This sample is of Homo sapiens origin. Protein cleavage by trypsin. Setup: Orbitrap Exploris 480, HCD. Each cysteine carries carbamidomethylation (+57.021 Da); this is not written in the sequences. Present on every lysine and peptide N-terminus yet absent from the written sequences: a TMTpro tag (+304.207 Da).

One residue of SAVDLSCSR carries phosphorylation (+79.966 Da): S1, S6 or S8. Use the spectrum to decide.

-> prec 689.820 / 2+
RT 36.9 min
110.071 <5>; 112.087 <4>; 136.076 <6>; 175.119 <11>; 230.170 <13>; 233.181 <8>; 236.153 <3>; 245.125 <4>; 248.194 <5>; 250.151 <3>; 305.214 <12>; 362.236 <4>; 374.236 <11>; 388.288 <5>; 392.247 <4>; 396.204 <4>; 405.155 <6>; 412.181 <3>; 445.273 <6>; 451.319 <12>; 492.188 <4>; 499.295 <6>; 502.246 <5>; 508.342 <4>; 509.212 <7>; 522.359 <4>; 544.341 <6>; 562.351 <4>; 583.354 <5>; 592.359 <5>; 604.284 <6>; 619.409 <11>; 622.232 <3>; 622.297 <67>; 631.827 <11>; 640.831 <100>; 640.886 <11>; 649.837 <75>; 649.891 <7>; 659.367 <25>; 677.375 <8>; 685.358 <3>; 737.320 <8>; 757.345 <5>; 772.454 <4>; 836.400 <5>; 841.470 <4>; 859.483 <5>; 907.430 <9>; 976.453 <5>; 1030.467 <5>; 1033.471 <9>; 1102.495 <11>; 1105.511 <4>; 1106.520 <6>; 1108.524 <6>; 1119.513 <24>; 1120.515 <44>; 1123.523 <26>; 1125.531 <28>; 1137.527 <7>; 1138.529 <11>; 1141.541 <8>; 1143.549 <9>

S[Phospho]AVDLSCSR, modified at S1. Ion(s) y(5) at 622.297, y(6) at 737.320 and y(8) at 907.430: match for S1, no match for S6. y(5) at 622.297, y(6) at 737.320 and y(8) at 907.430 can be explained by S1 but not by S8.

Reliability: very high, 99%
Identified fragments: 112.087 is immonium R-NH3, 175.119 is y(1), 245.125 is y(2)-NH3, 305.214 is whole tag, 405.155 is y(3)-NH3, 445.273 is b(2)-H3PO4, 492.188 is y(4)-NH3, 509.212 is y(4), 544.341 is b(3)-H3PO4, 604.284 is y(5)-H2O, 622.297 is y(5), 640.831 is prec-H3PO4 2+, 659.367 is b(4)-H3PO4, 737.320 is y(6), 757.345 is b(4), 772.454 is b(5)-H3PO4, 836.400 is y(7), 859.483 is b(6)-H3PO4, 907.430 is y(8)